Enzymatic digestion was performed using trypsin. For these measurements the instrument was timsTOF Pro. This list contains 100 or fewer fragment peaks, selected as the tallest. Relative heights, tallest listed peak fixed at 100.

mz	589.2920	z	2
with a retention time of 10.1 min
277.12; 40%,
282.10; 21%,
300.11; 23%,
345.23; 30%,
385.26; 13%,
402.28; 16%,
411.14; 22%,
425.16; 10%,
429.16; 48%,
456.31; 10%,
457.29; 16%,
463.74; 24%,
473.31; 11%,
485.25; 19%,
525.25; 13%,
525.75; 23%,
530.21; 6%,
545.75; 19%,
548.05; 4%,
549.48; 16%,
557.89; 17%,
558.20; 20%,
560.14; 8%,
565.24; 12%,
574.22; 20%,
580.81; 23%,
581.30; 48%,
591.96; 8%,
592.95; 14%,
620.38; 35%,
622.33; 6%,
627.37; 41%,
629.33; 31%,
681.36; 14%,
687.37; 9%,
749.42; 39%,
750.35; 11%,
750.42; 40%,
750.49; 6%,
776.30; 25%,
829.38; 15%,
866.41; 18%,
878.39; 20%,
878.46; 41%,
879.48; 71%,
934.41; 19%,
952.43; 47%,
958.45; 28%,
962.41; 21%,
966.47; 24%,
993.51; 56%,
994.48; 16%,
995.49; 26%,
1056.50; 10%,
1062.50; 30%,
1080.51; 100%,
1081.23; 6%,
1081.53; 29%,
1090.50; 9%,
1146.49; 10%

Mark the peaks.
1080.51	y9
993.51	y8
429.16	b4
878.46	y7
749.42	y6
620.38	y5
1062.50	y9-H2O
776.30	b7
300.11	b3
411.14	b4-H2O
558.20	b5
402.28	y3
385.26	y3-NH3
473.31	y4
530.21	a5

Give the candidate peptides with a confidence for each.
1) PSDEEFAVRK | 99%

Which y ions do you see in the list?
y3, y4, y5, y6, y7, y8 and y9.